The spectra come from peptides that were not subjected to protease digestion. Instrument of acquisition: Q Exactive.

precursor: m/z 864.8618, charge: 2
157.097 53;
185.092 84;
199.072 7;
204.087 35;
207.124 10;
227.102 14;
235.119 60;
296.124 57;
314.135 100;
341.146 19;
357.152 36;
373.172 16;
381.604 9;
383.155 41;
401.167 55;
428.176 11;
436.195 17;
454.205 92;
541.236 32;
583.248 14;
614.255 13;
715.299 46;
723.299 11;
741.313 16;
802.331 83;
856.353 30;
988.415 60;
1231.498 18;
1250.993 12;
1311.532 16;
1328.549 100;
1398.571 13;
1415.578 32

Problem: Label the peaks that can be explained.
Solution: y3 +HSN = 357.152 | y4 +P = 454.205 | y5 +S = 541.236 | y7 +SS = 715.299 | y8 +S = 802.331 | y9 +W = 988.415 | y11 +DQ = 1231.498 | y12 +P = 1328.549 | y13 +S = 1415.578 | b2 +SP = 185.092 | b3 +E = 314.135 | b4 +S = 401.167 | y4-H2O = 436.195 | y12-NH3 = 1311.532 | b3-H2O = 296.124 | b4-H2O = 383.155 | b7-H2O = 723.299 | a2 = 157.097 | a4 = 373.172 | precursor-NH3^2+ = 856.353 | internal PH-CO = 207.124 | internal PE = 227.102 | internal PH = 235.119 | internal PDQ = 341.146 | internal SPDQ = 428.176 | internal PDQWS = 614.255

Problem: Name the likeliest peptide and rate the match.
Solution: SPESPDQWSSSSPHSN, secure, 99%

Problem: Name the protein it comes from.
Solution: Neurogenic locus notch homolog protein 1 (Notch1, Q01705, Mus musculus), residues 2489 to 2504.

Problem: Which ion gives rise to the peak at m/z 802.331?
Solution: m/z 802.331 = y8; the last 8 residues (SSSSPHSN), charge 1+.

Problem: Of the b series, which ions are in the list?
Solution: b2, b3 and b4.

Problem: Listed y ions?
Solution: y3, y4, y5, y7, y8, y9, y11, y12 and y13.